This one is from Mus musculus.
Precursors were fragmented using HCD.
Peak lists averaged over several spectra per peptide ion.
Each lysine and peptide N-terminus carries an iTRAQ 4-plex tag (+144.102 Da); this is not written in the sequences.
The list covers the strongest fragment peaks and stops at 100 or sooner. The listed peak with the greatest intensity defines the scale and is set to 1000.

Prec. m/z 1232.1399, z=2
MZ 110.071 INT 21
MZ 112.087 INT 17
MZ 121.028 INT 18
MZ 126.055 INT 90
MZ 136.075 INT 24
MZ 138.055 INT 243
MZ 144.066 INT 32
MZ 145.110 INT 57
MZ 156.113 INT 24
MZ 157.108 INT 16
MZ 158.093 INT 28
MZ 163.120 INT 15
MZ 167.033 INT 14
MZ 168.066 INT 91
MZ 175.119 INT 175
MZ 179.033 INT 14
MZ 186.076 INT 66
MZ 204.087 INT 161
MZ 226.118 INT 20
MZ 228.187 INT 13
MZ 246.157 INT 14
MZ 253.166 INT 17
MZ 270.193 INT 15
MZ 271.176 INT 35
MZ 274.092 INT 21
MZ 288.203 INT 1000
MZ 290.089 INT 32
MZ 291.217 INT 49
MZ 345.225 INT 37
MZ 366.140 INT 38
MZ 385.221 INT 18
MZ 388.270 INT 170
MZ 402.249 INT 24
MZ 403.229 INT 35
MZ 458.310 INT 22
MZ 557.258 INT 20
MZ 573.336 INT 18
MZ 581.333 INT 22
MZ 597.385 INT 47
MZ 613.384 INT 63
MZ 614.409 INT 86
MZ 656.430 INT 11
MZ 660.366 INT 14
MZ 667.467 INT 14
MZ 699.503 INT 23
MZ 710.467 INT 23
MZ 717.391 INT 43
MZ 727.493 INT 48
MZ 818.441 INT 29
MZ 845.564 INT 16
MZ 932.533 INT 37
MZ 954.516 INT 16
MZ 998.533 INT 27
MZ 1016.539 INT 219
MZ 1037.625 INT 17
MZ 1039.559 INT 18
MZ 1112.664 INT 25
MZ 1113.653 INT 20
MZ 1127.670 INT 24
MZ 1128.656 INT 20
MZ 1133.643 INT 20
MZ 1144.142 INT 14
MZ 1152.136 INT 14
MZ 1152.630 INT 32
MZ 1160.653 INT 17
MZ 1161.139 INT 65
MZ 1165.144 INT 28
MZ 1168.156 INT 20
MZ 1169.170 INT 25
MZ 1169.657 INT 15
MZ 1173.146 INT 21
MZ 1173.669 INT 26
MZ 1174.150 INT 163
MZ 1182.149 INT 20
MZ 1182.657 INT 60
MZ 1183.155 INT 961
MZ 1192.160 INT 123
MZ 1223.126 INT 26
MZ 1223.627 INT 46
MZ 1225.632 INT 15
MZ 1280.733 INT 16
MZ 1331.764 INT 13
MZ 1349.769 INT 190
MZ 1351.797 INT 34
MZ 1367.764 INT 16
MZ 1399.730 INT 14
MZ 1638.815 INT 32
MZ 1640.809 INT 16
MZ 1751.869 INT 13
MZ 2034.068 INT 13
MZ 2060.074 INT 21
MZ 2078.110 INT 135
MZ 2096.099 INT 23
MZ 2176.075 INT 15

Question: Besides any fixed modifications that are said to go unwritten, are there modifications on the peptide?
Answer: Yes: phosphorylation on S13.

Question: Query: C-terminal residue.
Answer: Arginine, written R.

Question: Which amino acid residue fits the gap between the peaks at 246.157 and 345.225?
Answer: Difference 99.068, in line with valine (V) (residue mass 99.068).

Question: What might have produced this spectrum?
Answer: TVIRLPSGSGPAS[+79.9663]PTTGSAVDIR
Assignment confidence: very high, 98%

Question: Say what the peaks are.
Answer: {"y1": 175.12, "y2": 288.20, "y3": 403.23, "y5": 573.34, "y6": 660.37, "y7": 717.39, "y8": 818.44, "y10": 1016.54, "b1": 246.16, "b2": 345.23, "b3": 458.31, "b4": 614.41, "b5": 727.49, "b10": 1112.66, "b12": 1280.73, "b21": 2176.08, "y1-H2O": 157.11, "y1-NH3": 158.09, "y2-H2O": 270.19, "y2-NH3": 271.18, "y3-H2O": 385.22, "y10-H2O": 998.53, "y18-H3PO4": 1638.82, "b4-NH3": 597.39, "b5-NH3": 710.47, "b9-H2O": 1037.63, "b13-H3PO4": 1349.77, "b21-H3PO4": 2078.11, "b21-H3PO4²⁺": 1039.56, "a5": 699.50, "prec-H3PO4²⁺": 1183.16, "prec-H2O²⁺": 1223.13, "prec-NH3²⁺": 1223.63, "internal GPA": 226.12, "R-NH3 immonium": 112.09, "cleaved tag": 145.11, "b10 isotope": 1113.65}

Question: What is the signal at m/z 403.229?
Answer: mz=403.229; ion=y3; description=the last 3 residues (DIR), charge 1+

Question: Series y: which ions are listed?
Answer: y1, y2, y3, y5, y6, y7, y8 and y10.